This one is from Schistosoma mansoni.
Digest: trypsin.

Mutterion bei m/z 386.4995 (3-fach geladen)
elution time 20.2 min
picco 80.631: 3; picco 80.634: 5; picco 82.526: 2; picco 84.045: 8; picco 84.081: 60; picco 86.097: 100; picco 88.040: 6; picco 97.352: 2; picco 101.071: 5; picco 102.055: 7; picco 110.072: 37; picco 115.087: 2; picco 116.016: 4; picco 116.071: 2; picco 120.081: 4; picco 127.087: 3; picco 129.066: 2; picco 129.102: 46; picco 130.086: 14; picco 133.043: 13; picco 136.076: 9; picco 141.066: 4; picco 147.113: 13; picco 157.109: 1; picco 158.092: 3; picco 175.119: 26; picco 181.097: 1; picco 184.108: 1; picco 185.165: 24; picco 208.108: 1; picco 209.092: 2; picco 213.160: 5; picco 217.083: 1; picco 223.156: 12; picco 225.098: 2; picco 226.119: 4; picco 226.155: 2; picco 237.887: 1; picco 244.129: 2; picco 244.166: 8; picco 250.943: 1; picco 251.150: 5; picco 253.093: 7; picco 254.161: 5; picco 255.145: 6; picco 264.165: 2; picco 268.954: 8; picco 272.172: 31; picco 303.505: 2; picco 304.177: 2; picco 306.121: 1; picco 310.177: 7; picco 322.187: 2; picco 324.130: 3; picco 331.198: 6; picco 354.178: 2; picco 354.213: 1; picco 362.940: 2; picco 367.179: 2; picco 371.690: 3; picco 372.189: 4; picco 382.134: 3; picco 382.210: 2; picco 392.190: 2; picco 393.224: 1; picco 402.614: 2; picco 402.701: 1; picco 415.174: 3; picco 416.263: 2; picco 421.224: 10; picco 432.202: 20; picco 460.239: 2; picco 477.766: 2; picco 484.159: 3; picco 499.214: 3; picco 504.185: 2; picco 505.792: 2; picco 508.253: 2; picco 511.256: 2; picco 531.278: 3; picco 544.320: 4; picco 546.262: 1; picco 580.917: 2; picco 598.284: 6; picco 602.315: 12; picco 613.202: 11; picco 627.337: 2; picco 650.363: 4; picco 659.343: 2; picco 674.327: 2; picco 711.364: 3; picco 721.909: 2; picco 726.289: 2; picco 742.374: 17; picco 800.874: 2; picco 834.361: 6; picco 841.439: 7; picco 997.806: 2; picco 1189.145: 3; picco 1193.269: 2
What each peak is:
mz,ion
175.119,y1 +R
272.172,y2 +P
432.202,y3 +C(+57.02)
674.327,y5 +EL
834.361,y6 +C(+57.02)
324.130,b3 +ADH
484.159,b4 +C(+57.02)
613.202,b5 +E
726.289,b6 +L
157.109,y1-H2O
158.092,y1-NH3
254.161,y2-H2O
255.145,y2-NH3
415.174,y3-NH3
306.121,b3-H2O
84.045,E-H2O immonium
86.097,L/I immonium
88.040,D immonium
102.055,E immonium
110.072,H immonium
133.043,C(cam) immonium
Possible identities:
1) ADHC(+57.02)ELC(+57.02)PR, high, 99%
PTMs: carbamidomethylation on C4 and carbamidomethylation on C7 | Calculated mass: 1156.4754 Da | Matched intensity: 41% | Cleavages seen: 6 of 8 | Species: Schistosoma mansoni | Neutral mass: 1156.477 Da